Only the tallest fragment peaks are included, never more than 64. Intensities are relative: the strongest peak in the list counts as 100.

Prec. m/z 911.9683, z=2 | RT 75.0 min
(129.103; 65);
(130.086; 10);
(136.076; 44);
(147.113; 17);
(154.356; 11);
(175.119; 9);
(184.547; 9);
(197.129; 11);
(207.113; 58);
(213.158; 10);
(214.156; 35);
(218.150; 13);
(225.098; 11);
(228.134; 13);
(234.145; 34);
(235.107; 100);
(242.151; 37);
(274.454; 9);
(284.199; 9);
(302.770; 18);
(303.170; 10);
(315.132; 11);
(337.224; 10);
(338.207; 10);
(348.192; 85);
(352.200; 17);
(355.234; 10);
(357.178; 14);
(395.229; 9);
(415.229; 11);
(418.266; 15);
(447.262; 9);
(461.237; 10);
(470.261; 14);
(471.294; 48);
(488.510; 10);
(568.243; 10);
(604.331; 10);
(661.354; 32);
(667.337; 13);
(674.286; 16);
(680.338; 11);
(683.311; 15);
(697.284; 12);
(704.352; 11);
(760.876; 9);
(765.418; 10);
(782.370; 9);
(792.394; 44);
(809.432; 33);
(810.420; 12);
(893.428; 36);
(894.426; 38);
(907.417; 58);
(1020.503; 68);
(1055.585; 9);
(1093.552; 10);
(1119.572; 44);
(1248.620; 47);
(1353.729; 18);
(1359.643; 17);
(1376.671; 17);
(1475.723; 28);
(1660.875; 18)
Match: AYIVQEVIDMGGEAISK
Posterior probability: 0.99
Matched intensity: 57%
Cleavages seen: 13 of 16
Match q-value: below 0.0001
Measured neutral mass: 1821.922 Da
Order taken from the database: A1-Y2, G12-E13, A14-I15
Interpreted peaks:
129.10,y1-H2O
130.09,y1-NH3
136.08,Imm-Y
147.11,y1
207.11,a2
213.16,int. IV
228.13,int. VQ
234.15,y2
235.11,b2
315.13,int. GGEA
348.19,b3
357.18,int. VQE
418.27,y4
447.26,b4
470.26,int. IVQE
604.33,y6
661.35,y7
792.39,y8
907.42,y9
1020.50,y10
1119.57,y11
1248.62,y12
1359.64,y13-NH3
1376.67,y13

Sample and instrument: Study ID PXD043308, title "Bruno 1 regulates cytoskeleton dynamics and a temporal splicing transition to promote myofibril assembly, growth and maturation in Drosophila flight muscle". Source organism: Drosophila melanogaster. The sample: material: flight muscle. Protease: trypsin. The peptide ions were fragmented by HCD; the mass spectrometer was Q Exactive HF.